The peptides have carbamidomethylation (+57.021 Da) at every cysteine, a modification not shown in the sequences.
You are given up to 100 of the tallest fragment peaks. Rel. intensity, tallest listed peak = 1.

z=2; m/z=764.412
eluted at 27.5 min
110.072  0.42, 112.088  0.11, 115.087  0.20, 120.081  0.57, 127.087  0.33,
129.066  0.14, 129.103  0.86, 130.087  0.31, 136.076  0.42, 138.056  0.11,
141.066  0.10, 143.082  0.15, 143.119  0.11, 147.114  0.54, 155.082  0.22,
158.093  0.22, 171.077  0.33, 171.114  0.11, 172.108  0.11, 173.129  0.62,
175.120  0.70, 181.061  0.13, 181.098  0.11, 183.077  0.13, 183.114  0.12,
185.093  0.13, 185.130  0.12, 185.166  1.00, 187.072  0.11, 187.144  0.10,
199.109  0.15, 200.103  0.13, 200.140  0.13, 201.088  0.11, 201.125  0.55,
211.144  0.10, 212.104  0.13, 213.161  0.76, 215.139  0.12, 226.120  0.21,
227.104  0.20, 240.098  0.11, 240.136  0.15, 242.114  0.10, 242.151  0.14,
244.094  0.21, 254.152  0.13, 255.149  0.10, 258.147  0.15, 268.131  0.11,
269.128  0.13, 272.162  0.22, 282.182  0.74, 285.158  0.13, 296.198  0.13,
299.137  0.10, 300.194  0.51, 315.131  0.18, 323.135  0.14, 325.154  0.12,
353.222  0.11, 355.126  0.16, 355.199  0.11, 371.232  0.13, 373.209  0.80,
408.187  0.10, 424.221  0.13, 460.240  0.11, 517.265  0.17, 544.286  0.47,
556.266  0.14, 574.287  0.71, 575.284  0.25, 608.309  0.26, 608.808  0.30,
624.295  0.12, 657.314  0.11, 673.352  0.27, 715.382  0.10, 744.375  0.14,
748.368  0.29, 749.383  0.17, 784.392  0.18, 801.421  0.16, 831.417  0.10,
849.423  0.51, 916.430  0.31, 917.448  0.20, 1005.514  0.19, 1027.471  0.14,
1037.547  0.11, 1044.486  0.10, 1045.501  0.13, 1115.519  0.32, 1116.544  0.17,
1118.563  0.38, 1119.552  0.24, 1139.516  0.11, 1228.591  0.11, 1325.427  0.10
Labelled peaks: 147.114 is y1+; 373.209 is y3+; 460.240 is y4+; 517.265 is y5+; 574.287 is y6+; 673.352 is y7+; 801.421 is y8+; 916.430 is y9+; 1044.486 is y10+; 1115.519 is y11+; 213.161 is b2+; 300.194 is b3+; 129.103 is y1-H2O+; 130.087 is y1-NH3+; 258.147 is y2-H2O+; 355.199 is y3-H2O+; 556.266 is y6-H2O+; 784.392 is y8-NH3+; 1027.471 is y10-NH3+; 282.182 is b3-H2O+; 185.166 is a2+; 242.114 is internal GSP; 254.152 is internal SLA-H2O; 272.162 is internal SLA; 285.158 is internal QVG; 299.137 is internal GGSP; 315.131 is internal AQD
Sequences that fit:
1. VLSLAQDQVGGSPEK, probability 99%
Modifications: none | Explained intensity: 39% | Backbone bonds with an ion: 12 of 14 | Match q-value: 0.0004 | Source protein: Complement C4 (C4, P19069) | Taxon: Cavia porcellus | Measured neutral mass: 1526.809 Da | Order not fixed by the main ion series: V1-L2, P13-E14

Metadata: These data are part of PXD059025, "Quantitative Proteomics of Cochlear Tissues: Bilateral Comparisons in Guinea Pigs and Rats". Organisms in this study: Rattus norvegicus and Cavia porcellus. Conditions of this sample: run type: fraction series; material: cochlea (whole tissue); health: healthy; extract: SDS-PAGE in-gel trypsin digest; fraction: gel slice 3. The peptides result from digestion with trypsin. Acquisition: HCD on Q Exactive.